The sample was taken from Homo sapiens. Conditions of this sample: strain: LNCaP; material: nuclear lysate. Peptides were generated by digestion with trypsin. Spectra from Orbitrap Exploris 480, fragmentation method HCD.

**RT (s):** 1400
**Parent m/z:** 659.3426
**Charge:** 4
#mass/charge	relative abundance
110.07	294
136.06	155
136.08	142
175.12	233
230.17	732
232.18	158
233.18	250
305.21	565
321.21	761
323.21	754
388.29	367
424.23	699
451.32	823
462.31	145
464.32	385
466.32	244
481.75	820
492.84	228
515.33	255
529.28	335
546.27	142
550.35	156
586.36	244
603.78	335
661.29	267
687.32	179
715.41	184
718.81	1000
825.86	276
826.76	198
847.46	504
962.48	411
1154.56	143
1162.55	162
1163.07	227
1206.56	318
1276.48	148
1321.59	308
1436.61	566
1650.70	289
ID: [+304.2071]-RAAEDDEDDDVDTK[+304.2071]K[+304.2071]
Estimated confidence: firm
Alternatives: none found
Modified residues: a TMTpro tag on the N-terminus, a TMTpro tag on K14 and a TMTpro tag on K15
Elemental formula: C91[13C]21H183N23[15N]6O42
Calculated monoisotopic mass: 2633.3602 Da
Error: -7.2 ppm
Explained intensity: 58%
Backbone bonds with an ion: 9 of 14
Source protein: Prothymosin alpha (PTMA, P06454)
Position in protein: 90-104
Neutral mass: 2633.341 Da
Residues the ladder does not order: R1-D5, T13-K14
Identified fragments: cleaved tag 305.21, b_5++ 424.23, y_1 451.32, b_6++ 481.75, y_3++ 492.84, b_2-NH3 515.33, b_7++ 546.27, y_4++ 550.35, b_3-NH3 586.36, b_8++ 603.78, b_9++ 661.29, b_4-NH3 715.41, b_10++ 718.81, b_12++ 825.86, b_5 847.46, b_6 962.48, b_8 1206.56, b_9 1321.59, b_10 1436.61, b_12 1650.70